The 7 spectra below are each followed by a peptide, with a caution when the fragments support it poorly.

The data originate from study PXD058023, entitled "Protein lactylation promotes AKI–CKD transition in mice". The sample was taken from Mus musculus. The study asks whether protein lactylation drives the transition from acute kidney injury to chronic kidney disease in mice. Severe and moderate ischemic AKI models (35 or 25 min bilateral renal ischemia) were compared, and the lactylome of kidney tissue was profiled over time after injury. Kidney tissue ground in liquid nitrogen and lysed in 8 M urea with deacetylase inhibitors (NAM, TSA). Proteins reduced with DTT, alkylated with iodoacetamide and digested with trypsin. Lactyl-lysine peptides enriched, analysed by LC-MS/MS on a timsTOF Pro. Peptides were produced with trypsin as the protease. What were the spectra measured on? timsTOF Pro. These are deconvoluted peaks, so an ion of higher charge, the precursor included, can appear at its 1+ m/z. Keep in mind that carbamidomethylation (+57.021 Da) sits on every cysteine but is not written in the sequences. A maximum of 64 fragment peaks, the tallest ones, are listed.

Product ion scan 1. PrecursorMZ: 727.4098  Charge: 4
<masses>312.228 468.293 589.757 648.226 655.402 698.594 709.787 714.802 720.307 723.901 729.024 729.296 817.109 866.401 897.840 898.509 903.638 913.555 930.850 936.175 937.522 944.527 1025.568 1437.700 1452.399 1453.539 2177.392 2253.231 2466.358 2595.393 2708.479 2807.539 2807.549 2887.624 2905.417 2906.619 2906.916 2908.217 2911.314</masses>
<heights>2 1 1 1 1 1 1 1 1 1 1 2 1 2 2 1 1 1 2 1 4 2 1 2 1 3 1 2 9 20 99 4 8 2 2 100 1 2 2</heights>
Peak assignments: 312.228 -> b3, 468.293 -> y4, 655.402 -> b5, 1025.568 -> y9, 2466.358 -> y20, 2595.393 -> y21, 2708.479 -> y22, 2807.539 -> y23, 2906.619 -> parent
Likeliest peptide: VVLEK(hib)EVHEQLLQLHSTQLQLHAK
Posterior probability: 40%

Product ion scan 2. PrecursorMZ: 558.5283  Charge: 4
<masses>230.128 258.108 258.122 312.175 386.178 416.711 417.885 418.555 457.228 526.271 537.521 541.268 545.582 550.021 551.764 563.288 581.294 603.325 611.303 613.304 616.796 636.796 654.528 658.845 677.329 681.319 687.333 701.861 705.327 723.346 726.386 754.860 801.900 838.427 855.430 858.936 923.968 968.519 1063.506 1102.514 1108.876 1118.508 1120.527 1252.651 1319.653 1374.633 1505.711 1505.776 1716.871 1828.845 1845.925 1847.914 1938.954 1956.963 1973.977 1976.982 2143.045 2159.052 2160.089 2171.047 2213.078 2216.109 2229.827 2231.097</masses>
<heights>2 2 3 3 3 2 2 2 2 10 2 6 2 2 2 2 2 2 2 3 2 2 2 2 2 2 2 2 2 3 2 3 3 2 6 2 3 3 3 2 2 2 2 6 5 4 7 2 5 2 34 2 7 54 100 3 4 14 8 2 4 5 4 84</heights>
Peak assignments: 230.128 -> a2, 258.108 -> internal QE, 258.122 -> b2, 312.175 -> y2, 386.178 -> b3, 417.885 -> y10^3+, 526.271 -> y4, 563.288 -> internal K(hib)NHP, 613.304 -> y5, 726.386 -> y6, 855.430 -> y7, 858.936 -> y13^2+, 968.519 -> y8, 1505.711 -> b11, 1716.871 -> y13, 1845.925 -> y14, 1956.963 -> y15-NH3, 1973.977 -> y15, 2143.045 -> y16-NH3, 2231.097 -> parent
Likeliest peptide: AWQEK(hib)NHPWLELSDVHR
Posterior probability: 85%

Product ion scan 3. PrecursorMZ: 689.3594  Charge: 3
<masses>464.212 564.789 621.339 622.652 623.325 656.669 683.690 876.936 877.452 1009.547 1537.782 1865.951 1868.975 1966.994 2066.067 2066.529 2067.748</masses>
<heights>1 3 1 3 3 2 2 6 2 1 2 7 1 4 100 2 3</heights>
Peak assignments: 464.212 -> y4, 564.789 -> b11^2+, 621.339 -> b12^2+, 622.652 -> y16^3+, 623.325 -> y10^2+, 683.690 -> parent-NH3^3+, 876.936 -> y15^2+, 1009.547 -> y8, 1865.951 -> y16, 1966.994 -> y17, 2066.067 -> parent
Likeliest peptide: VTLSEGPHHVALFK(hib)DSSR
Posterior probability: 35%

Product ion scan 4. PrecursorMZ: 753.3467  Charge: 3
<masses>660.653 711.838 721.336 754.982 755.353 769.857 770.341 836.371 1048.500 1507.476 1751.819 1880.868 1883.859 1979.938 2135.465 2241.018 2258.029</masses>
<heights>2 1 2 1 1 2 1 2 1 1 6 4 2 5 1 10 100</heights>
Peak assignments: 660.653 -> y16^3+, 711.838 -> y12^2+, 721.336 -> b5, 755.353 -> y6, 836.371 -> b6, 1751.819 -> y14, 1880.868 -> y15, 1979.938 -> y16, 2258.029 -> parent
Likeliest peptide: YDVEK(hib)DEPVRDAN(deam)GYCIK
Posterior probability: 25%

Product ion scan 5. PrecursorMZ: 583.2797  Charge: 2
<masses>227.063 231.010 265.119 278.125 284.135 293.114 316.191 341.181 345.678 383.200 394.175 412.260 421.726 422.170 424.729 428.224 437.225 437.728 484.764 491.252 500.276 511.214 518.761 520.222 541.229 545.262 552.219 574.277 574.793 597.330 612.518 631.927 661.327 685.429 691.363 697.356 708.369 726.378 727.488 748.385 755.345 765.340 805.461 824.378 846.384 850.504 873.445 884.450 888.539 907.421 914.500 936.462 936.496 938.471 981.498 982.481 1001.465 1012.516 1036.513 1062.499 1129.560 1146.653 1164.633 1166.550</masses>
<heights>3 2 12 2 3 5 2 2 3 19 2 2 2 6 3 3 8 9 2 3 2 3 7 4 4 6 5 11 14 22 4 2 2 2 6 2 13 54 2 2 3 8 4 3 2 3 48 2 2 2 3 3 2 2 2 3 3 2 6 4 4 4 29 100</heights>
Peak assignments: 265.119 -> a2, 284.135 -> y2, 293.114 -> b2, 383.200 -> y3, 422.170 -> b3-H2O, 428.224 -> y6-H2O^2+, 437.225 -> y6^2+, 437.728 -> y6^2+ M+1, 491.252 -> internal FEK(hib), 518.761 -> y7^2+, 574.277 -> parent-H2O^2+, 597.330 -> y4, 708.369 -> y5-H2O, 726.378 -> y5, 765.340 -> b5-H2O, 873.445 -> y6, 1001.465 -> b7-H2O, 1036.513 -> y7
Likeliest peptide: EYFEK(hib)VHQ
Posterior probability: 90%

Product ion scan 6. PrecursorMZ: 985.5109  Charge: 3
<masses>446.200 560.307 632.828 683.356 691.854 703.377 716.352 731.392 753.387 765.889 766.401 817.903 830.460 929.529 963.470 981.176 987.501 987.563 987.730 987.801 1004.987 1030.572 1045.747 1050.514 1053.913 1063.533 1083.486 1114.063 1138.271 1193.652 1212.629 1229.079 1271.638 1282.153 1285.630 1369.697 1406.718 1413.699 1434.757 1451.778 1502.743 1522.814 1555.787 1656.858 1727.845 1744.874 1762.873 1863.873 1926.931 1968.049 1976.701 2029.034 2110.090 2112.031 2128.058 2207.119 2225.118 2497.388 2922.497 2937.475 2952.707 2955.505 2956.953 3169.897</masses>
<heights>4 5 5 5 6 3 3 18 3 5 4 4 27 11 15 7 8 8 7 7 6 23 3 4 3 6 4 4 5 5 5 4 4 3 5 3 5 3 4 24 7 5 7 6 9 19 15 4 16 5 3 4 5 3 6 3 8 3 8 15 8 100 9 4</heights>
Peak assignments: 560.307 -> b5, 753.387 -> y13-NH3^2+, 1413.699 -> b15-H2O, 1434.757 -> y12-NH3, 1451.778 -> y12, 1502.743 -> b16, 1522.814 -> y13
Likeliest peptide: YLSPVSAEGAQGGTIAPM(ox)TGTIEKVFVK(hib) as its M+1 isotope
Posterior probability: 25%
Alternative assignments: YLSPVSAEGAQGGTIAPM(ox)TGTIEK(hib)VFVK as its M+1 isotope (15%)

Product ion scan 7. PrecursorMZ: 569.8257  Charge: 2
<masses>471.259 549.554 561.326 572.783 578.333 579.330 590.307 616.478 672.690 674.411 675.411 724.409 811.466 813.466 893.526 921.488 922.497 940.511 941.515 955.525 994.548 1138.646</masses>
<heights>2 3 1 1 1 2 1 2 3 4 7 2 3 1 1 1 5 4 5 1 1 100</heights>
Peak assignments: 561.326 -> y4, 578.333 -> b5, 674.411 -> y5, 811.466 -> y6, 922.497 -> y7-H2O, 940.511 -> y7, 1138.646 -> parent
Likeliest peptide: VVEHLEK(hib)AK
Posterior probability: 35%